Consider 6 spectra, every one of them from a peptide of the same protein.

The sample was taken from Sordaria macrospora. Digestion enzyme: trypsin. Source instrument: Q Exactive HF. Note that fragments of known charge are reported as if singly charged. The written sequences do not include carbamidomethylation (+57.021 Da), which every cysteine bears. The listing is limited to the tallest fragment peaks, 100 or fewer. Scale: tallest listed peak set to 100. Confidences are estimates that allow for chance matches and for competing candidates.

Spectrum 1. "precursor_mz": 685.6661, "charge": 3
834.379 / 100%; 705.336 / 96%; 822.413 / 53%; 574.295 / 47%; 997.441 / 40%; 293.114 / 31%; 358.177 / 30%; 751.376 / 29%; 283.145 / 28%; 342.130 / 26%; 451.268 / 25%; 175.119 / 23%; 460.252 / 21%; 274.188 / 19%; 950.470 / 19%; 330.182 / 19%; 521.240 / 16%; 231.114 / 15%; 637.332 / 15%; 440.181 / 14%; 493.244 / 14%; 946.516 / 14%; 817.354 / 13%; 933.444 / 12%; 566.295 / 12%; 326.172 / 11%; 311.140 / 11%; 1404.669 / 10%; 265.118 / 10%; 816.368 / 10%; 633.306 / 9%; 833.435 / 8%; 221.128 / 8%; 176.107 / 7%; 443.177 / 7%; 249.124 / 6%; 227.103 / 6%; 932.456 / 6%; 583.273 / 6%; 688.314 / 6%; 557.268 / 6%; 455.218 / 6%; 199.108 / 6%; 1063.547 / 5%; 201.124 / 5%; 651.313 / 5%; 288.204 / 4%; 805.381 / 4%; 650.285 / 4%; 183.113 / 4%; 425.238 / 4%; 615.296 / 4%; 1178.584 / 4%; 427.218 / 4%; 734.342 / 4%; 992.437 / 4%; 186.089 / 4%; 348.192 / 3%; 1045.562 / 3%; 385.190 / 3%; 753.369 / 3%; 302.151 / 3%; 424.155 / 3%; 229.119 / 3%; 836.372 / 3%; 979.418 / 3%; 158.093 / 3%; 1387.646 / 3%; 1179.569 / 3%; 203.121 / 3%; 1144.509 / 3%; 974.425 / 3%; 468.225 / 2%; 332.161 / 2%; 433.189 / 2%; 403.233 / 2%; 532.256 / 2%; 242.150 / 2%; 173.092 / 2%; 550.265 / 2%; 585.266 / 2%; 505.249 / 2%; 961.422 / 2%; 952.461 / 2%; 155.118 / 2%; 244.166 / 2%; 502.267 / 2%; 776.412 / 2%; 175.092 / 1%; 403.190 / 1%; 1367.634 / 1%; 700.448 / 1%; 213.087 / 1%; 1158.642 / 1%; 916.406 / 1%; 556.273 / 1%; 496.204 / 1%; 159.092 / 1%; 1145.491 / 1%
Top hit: FTVMATPEDLQANADYIR, 0.99
Interpreted peaks:
| m/z | ion |
|---|---|
| 822.413 | y(7) |
| 751.376 | y(6) |
| 342.130 | internal PED |
| 451.268 | y(3) |
| 175.119 | y(1) |
| 950.470 | y(8) |
| 330.182 | b(3)-H2O |
| 231.114 | b(2)-H2O |
| 637.332 | y(5) |
| 933.444 | y(8)-NH3 |
| 566.295 | y(4) |
| 1404.669 | y(12) |
| 633.306 | b(6)-H2O |
| 221.128 | a(2) |
| 443.177 | internal TPED |
| 249.124 | b(2) |
| 932.456 | y(8)-H2O |
| 583.273 | internal PEDLQ |
| 455.218 | internal PEDL |
| 1063.547 | y(9) |
| 651.313 | b(6) |
| 288.204 | y(2) |
| 805.381 | y(7)-NH3 |
| 1178.584 | y(10) |
| 734.342 | y(6)-NH3 |
| 992.437 | b(9) |
| 348.192 | b(3) |
| 753.369 | y(13)++ |
| 158.093 | y(1)-NH3 |
| 1387.646 | y(12)-NH3 |
| 974.425 | b(9)-H2O |
| 532.256 | b(5)-H2O |
| 550.265 | b(5) |

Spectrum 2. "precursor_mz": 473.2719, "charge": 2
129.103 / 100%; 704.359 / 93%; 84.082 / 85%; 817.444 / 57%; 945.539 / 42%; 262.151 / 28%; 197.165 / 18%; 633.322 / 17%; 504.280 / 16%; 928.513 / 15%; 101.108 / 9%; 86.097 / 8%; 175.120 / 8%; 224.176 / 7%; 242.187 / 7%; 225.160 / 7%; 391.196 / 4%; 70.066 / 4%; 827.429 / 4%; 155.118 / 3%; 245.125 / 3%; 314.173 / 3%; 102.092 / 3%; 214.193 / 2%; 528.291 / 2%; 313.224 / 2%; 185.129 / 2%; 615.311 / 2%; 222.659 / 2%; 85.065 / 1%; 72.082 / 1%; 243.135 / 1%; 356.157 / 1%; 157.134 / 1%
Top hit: KLAELESR, 0.99
Interpreted peaks:
| m/z | ion |
|---|---|
| 704.359 | y(6) |
| 84.082 | imm K-NH3 |
| 817.444 | y(7) |
| 945.539 | parent |
| 262.151 | y(2) |
| 633.322 | y(5) |
| 504.280 | y(4) |
| 101.108 | a(1) |
| 86.097 | imm L/I |
| 175.120 | y(1) |
| 224.176 | b(2)-H2O |
| 242.187 | b(2) |
| 225.160 | b(2)-NH3 |
| 391.196 | y(3) |
| 245.125 | y(2)-NH3 |
| 314.173 | internal LAE |
| 214.193 | a(2) |
| 313.224 | b(3) |
| 185.129 | internal LA |
| 615.311 | y(5)-H2O |
| 243.135 | internal EL |
| 157.134 | internal LA-CO |

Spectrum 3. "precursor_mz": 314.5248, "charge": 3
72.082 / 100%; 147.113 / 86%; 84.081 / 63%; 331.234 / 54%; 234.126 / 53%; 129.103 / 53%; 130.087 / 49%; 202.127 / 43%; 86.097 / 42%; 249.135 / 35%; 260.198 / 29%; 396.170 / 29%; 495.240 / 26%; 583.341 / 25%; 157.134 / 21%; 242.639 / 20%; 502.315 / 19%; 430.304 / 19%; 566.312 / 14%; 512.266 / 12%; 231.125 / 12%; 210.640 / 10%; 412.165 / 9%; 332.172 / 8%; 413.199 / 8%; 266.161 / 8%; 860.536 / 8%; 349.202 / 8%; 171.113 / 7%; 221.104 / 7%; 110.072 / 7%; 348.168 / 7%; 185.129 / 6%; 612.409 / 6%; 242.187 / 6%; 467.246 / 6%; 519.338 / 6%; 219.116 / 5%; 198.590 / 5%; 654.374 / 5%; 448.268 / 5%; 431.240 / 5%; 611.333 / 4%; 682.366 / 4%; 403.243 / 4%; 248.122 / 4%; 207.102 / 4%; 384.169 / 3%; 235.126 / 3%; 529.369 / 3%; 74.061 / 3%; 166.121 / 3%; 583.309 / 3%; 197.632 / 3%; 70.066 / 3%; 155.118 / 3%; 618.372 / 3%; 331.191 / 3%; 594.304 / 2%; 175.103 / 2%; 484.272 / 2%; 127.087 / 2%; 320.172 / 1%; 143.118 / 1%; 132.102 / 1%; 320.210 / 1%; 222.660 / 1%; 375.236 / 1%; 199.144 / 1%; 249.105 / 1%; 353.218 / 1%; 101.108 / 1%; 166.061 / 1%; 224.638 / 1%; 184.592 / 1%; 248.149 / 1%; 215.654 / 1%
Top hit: KHM[Oxidation]VVALK, 0.99
Interpreted peaks:
| m/z | ion |
|---|---|
| 72.082 | imm V |
| 147.113 | y(1) |
| 84.081 | imm K-NH3 |
| 331.234 | y(3) |
| 129.103 | y(1)-H2O |
| 130.087 | y(1)-NH3 |
| 86.097 | imm L/I |
| 249.135 | b(2)-NH3 |
| 260.198 | y(2) |
| 396.170 | b(3)-NH3 |
| 495.240 | b(4)-NH3 |
| 583.341 | a(5) |
| 157.134 | internal AL-CO |
| 430.304 | y(4) |
| 512.266 | b(4) |
| 413.199 | b(3) |
| 266.161 | b(2) |
| 171.113 | internal VA |
| 110.072 | imm H |
| 185.129 | internal AL |
| 612.409 | y(6)-CH4SO |
| 242.187 | y(2)-H2O |
| 198.590 | b(3)-NH3++ |
| 654.374 | a(6) |
| 448.268 | b(4)-CH4SO |
| 611.333 | b(5) |
| 682.366 | b(6) |
| 248.122 | b(4)-NH3++ |
| 207.102 | b(3)++ |
| 384.169 | internal HM[Oxidation]V |
| 529.369 | y(5) |
| 74.061 | y(1)++ |
| 166.121 | y(3)++ |
| 618.372 | b(6)-CH4SO |
| 594.304 | b(5)-NH3 |
| 484.272 | a(4) |
| 143.118 | internal VA-CO |
| 199.144 | internal VV |
| 101.108 | a(1) |
| 248.149 | b(2)-H2O |
| 215.654 | y(4)++ |

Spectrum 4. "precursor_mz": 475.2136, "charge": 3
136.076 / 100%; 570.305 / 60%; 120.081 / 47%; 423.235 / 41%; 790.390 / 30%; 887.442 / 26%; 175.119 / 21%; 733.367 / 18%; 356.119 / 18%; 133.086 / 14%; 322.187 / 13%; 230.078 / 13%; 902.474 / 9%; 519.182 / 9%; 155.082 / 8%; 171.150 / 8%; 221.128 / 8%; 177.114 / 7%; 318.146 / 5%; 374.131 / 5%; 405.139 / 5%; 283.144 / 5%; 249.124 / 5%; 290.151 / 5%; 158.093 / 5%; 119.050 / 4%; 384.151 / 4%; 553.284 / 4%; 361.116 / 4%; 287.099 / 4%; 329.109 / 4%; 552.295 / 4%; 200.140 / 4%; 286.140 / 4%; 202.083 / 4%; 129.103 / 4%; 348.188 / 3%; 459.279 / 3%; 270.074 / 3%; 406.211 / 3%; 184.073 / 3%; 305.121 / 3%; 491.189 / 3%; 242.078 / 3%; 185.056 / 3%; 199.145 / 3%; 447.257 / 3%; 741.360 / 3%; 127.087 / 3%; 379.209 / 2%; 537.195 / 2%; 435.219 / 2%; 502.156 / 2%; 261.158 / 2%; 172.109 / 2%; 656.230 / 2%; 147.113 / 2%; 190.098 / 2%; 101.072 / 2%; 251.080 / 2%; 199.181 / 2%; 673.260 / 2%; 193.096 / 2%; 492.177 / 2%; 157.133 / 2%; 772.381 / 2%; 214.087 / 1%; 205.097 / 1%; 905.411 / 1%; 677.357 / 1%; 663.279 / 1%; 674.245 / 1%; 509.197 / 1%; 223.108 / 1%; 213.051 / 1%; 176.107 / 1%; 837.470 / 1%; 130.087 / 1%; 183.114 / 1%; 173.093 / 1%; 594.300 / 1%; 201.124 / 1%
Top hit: NDGSYPGYFTFR, 0.99
Interpreted peaks:
| m/z | ion |
|---|---|
| 136.076 | imm Y |
| 570.305 | y(4) |
| 120.081 | imm F |
| 423.235 | y(3) |
| 790.390 | y(6) |
| 887.442 | y(7) |
| 175.119 | y(1) |
| 733.367 | y(5) |
| 356.119 | b(4)-H2O |
| 322.187 | y(2) |
| 230.078 | b(2) |
| 519.182 | b(5)-H2O |
| 155.082 | internal PG |
| 221.128 | internal FT-CO |
| 318.146 | internal YPG |
| 374.131 | b(4) |
| 249.124 | internal FT |
| 158.093 | y(1)-NH3 |
| 287.099 | b(3) |
| 552.295 | y(4)-H2O |
| 202.083 | a(2) |
| 270.074 | b(3)-NH3 |
| 406.211 | y(3)-NH3 |
| 127.087 | internal PG-CO |
| 537.195 | b(5) |
| 435.219 | y(7)-H2O++ |
| 673.260 | b(7)-H2O |
| 772.381 | y(6)-H2O |
| 674.245 | b(7)-NH3 |
| 509.197 | a(5) |
| 213.051 | b(2)-NH3 |

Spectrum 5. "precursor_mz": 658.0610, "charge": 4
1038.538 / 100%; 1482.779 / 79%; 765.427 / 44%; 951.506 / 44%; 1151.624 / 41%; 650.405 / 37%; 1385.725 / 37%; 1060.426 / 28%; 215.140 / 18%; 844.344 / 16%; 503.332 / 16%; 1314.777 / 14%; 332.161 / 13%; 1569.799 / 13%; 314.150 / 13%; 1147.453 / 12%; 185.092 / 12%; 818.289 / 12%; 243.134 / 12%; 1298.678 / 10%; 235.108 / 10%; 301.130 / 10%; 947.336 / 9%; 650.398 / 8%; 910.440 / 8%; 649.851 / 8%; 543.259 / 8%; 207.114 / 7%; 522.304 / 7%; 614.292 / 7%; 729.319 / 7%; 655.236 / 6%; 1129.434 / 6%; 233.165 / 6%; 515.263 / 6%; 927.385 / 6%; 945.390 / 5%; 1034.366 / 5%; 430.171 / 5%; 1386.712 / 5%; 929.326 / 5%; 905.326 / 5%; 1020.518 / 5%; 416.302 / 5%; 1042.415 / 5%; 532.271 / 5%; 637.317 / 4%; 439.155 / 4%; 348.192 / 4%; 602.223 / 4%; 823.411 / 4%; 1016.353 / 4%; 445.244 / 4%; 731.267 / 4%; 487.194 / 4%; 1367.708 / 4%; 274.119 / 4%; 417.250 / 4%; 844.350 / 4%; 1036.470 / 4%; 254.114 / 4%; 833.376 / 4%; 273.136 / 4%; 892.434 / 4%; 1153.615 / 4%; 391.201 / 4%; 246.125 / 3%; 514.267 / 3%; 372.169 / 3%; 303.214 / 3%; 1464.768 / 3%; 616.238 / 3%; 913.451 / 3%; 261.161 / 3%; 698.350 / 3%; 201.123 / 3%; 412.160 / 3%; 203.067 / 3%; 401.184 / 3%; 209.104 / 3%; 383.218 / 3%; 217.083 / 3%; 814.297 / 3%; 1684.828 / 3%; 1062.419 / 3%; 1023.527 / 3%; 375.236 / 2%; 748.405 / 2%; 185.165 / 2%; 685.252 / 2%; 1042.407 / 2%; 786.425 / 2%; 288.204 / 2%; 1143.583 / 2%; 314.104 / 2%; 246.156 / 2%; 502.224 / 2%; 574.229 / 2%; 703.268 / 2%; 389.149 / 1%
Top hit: IEYHADDTDSPSFLSWDFSLRK, 0.99
Interpreted peaks:
| m/z | ion |
|---|---|
| 1038.538 | y(8) |
| 1482.779 | y(12) |
| 765.427 | y(6) |
| 951.506 | y(7) |
| 1151.624 | y(9) |
| 1385.725 | y(11) |
| 1060.426 | b(9) |
| 215.140 | a(2) |
| 503.332 | y(4) |
| 332.161 | internal PSF |
| 1569.799 | y(13) |
| 314.150 | internal PSF-H2O |
| 1147.453 | b(10) |
| 185.092 | internal SP |
| 243.134 | b(2) |
| 1298.678 | y(10) |
| 235.108 | internal SF |
| 301.130 | internal YH |
| 650.398 | y(5) |
| 649.851 | y(10)++ |
| 543.259 | b(4) |
| 207.114 | internal SF-CO |
| 614.292 | b(5) |
| 729.319 | b(6) |
| 1129.434 | b(10)-H2O |
| 233.165 | internal FL-CO |
| 515.263 | a(4) |
| 927.385 | b(8)-H2O |
| 945.390 | b(8) |
| 430.171 | internal EYH |
| 1020.518 | y(8)-H2O |
| 416.302 | y(3) |
| 1042.415 | b(9)-H2O |
| 439.155 | internal HADD |
| 348.192 | internal SFL |
| 445.244 | internal PSFL |
| 487.194 | internal YHAD |
| 1367.708 | y(11)-H2O |
| 274.119 | internal SW |
| 844.350 | b(7) |
| 273.136 | internal YH-CO |
| 246.125 | internal SW-CO |
| 372.169 | internal YHA |
| 303.214 | y(2) |
| 1464.768 | y(12)-H2O |
| 261.161 | internal FL |
| 201.123 | internal LS |
| 412.160 | internal EYH-H2O |
| 203.067 | internal DS |
| 209.104 | internal HA |
| 383.218 | y(6)++ |
| 217.083 | internal DT |
| 1684.828 | y(14) |
| 748.405 | y(6)-NH3 |
| 574.229 | b(10)++ |
| 389.149 | internal SWD |

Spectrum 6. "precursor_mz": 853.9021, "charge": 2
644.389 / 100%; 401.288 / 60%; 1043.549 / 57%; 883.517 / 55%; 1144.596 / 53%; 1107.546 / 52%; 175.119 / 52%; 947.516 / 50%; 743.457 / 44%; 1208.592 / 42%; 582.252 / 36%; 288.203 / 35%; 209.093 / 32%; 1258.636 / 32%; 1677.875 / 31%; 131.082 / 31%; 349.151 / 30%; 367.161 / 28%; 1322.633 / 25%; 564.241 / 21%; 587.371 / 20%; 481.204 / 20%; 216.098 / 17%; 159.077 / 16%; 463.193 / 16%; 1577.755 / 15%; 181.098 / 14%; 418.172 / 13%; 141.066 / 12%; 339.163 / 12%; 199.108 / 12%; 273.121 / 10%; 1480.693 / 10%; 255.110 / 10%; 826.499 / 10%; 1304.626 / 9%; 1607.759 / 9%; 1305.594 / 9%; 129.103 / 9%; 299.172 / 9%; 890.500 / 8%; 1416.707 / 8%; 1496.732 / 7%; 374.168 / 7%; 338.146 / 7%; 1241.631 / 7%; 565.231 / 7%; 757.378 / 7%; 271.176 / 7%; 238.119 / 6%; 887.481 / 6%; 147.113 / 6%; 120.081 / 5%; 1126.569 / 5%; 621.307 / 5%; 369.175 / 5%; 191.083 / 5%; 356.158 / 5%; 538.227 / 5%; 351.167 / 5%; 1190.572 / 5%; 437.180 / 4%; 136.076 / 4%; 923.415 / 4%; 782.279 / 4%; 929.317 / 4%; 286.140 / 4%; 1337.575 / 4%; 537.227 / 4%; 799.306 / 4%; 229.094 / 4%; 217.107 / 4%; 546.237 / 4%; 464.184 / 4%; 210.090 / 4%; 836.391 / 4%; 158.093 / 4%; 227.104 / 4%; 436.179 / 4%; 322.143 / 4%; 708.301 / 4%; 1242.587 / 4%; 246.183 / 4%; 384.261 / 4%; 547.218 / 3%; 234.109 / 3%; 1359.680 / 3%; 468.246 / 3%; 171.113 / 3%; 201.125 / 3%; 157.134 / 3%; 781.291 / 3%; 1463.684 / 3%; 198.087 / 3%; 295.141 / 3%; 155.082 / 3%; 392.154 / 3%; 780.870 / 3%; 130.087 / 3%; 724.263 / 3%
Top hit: EPGTNTCGM[Oxidation]VGWLIR, 0.99
Interpreted peaks:
| m/z | ion |
|---|---|
| 644.389 | y(5) |
| 401.288 | y(3) |
| 1043.549 | y(9)-CH4SO |
| 883.517 | y(8)-CH4SO |
| 1144.596 | y(10)-CH4SO |
| 1107.546 | y(9) |
| 175.119 | y(1) |
| 947.516 | y(8) |
| 743.457 | y(6) |
| 1208.592 | y(10) |
| 582.252 | b(6)-H2O |
| 288.203 | y(2) |
| 209.093 | b(2)-H2O |
| 1258.636 | y(11)-CH4SO |
| 131.082 | internal GT-CO |
| 367.161 | b(4)-H2O |
| 1322.633 | y(11) |
| 587.371 | y(4) |
| 481.204 | b(5)-H2O |
| 216.098 | internal TN |
| 159.077 | internal GT |
| 1577.755 | y(14) |
| 141.066 | internal GT-H2O |
| 199.108 | a(2) |
| 273.121 | internal GTN |
| 1480.693 | y(13) |
| 255.110 | internal GTN-H2O |
| 826.499 | y(7)-CH4SO |
| 1304.626 | y(11)-H2O |
| 890.500 | y(7) |
| 1416.707 | y(13)-CH4SO |
| 374.168 | internal GTNT |
| 271.176 | y(2)-NH3 |
| 1190.572 | y(10)-H2O |
| 799.306 | b(8)-H2O |
| 158.093 | y(1)-NH3 |
| 227.104 | b(2) |
| 384.261 | y(3)-NH3 |
| 1359.680 | y(12)-CH4SO |
| 1463.684 | y(13)-NH3 |
| 198.087 | internal TN-H2O |
| 155.082 | internal PG |
| 780.870 | y(14)-NH3++ |

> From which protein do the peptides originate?
Biotin carboxylase (SMACR_09567, A0A8S8ZG96).